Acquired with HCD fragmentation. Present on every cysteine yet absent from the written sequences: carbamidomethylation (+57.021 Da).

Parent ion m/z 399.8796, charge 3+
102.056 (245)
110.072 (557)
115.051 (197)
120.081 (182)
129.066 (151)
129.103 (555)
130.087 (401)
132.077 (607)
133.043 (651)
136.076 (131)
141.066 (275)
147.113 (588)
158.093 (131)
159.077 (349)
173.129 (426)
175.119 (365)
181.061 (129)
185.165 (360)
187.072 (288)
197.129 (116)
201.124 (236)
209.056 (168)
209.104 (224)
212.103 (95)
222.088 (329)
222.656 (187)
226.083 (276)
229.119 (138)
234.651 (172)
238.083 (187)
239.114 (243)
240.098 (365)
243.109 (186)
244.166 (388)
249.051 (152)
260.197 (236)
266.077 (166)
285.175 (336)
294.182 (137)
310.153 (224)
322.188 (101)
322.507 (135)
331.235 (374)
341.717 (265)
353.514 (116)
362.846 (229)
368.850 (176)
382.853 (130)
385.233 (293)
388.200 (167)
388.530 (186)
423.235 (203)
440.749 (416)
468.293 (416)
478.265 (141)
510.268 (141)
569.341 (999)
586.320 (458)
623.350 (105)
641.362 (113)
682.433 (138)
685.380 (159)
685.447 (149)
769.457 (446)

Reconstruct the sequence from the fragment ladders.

For the precursor at m/z 399.8796 in charge state 3+, the neutral mass is 1196.617 Da.

Reading the y ions from the C-terminus, with water plus a proton (19.018) as the start:
y1 147.113: +128.095 = K
y2 260.197: +113.084 = L/I
y3 331.235: +71.038 = A
y4 468.293: +137.058 = H
y5 569.341: +101.048 = T
y6 682.433: +113.092 = L/I
y7 769.457: +87.024 = S
Going from the last y ion to the whole peptide (MH+): 428.17 = an unread stretch

These singly charged ions give only part of the sequence: (428.17 Da)SLTHALK. Any L could be I.

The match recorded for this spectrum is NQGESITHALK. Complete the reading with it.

Gap 428.17 -> NQGE (428.166)
Calculated mass 1196.615 Da; observed 1196.617 Da.

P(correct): 99%
Labelled peaks: Imm-E = 102.056; Imm-H = 110.072; y1-H2O = 129.103; y1-NH3 = 130.087; y1 = 147.113; b2-NH3 = 226.083; y4^2+ = 234.651; b2 = 243.109; y2 = 260.197; y5^2+ = 285.175; THA internal = 310.153; HAL internal = 322.188; y3 = 331.235; y6^2+ = 341.717; y7^2+ = 385.233; ITHA internal = 423.235; y8-H2O^2+ = 440.749; y4 = 468.293; y9^2+ = 478.265; y5 = 569.341; y6 = 682.433; y7 = 769.457